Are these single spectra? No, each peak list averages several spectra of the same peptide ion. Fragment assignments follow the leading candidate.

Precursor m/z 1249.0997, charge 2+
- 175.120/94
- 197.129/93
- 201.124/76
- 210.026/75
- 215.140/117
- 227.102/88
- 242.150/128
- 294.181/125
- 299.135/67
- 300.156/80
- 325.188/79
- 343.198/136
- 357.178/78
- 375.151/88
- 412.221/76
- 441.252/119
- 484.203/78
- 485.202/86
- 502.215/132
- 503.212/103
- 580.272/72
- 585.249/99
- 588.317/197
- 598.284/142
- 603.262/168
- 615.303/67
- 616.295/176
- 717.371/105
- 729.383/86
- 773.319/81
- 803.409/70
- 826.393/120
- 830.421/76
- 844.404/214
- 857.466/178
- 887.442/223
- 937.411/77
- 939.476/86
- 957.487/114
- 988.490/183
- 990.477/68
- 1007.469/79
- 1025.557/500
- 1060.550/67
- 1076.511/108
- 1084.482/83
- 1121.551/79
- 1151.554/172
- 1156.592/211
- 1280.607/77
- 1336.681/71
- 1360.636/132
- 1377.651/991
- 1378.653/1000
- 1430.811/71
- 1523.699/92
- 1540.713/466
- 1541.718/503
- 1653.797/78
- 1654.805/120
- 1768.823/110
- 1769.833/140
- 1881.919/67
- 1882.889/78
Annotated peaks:
| m/z | ion |
|---|---|
| 294.181 | y(2) +FK |
| 441.252 | y(3) +F |
| 588.317 | y(4) +F |
| 830.421 | y(7) +NGA |
| 887.442 | y(8) +G |
| 988.490 | y(9) +T |
| 1151.554 | y(10) +Y |
| 1280.607 | y(11) +E |
| 1377.651 | y(12) +P |
| 1540.713 | y(13) +Y |
| 1653.797 | y(14) +I |
| 1768.823 | y(15) +D |
| 1881.919 | y(16) +L |
| 242.150 | b(3) +GAI |
| 343.198 | b(4) +T |
| 616.295 | b(7) +SGE |
| 729.383 | b(8) +L |
| 844.404 | b(9) +D |
| 957.487 | b(10) +I |
| 1523.699 | y(13)-NH3 |
| 325.188 | b(4)-H2O |
| 412.221 | b(5)-H2O |
| 598.284 | b(7)-H2O |
| 826.393 | b(9)-H2O |
| 939.476 | b(10)-H2O |
| 197.129 | int IT-H2O |
| 215.140 | int IT |
| 227.102 | int PE |
| 300.156 | int GEL |
| 375.151 | int TSGE |
| 1378.653 | y(12) isotope |
| 1541.718 | y(13) isotope |
| 1654.805 | y(14) isotope |
| 1769.833 | y(15) isotope |
Sequence: GAITSGELDIYPEYTGNGAFFFK
How sure: firm
Mods: none; Organism: Escherichia coli; Stretches of unproven order: G1-I3, S5-E7, N17-A19, F22-K23

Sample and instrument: organism=Escherichia coli. These are HCD spectra.